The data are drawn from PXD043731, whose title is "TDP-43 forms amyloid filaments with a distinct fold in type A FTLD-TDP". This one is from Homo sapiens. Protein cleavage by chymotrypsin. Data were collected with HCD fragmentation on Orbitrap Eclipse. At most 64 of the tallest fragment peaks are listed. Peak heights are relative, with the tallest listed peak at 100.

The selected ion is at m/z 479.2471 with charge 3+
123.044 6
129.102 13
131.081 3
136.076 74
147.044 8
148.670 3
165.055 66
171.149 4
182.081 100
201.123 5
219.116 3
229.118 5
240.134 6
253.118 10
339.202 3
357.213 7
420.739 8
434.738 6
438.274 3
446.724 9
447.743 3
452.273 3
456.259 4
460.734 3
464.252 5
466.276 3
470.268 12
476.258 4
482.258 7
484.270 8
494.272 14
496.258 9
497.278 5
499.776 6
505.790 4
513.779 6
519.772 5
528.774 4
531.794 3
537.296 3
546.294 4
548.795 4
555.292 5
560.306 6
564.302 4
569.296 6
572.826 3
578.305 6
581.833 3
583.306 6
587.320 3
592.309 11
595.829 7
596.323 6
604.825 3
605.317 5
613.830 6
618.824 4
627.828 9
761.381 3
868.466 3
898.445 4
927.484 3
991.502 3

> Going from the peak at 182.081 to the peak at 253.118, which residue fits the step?
The distance between the peaks is 71.037, which fits the residue mass of alanine (A), 71.037.

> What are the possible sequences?
KEVHKM[+15.9949]VVESAY (0.99)

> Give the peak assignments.
136.076 → imm. Y
182.081 → y1
201.123 → EV-CO internal
229.118 → EV internal
240.134 → b2-H2O
253.118 → y2
339.202 → b3-H2O
357.213 → b3
434.738 → b7 2+
466.276 → a4
476.258 → b4-H2O
484.270 → b8 2+
494.272 → b4
548.795 → b9 2+
583.306 → b10-H2O 2+
592.309 → b10 2+
618.824 → b11-H2O 2+
627.828 → b11 2+
868.466 → b7

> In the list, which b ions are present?
b3, b4, b7, b8, b9, b10 and b11.

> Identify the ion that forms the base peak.
The peak at m/z 182.081 comes from y1, that is, the last residue (Y), charge 1+.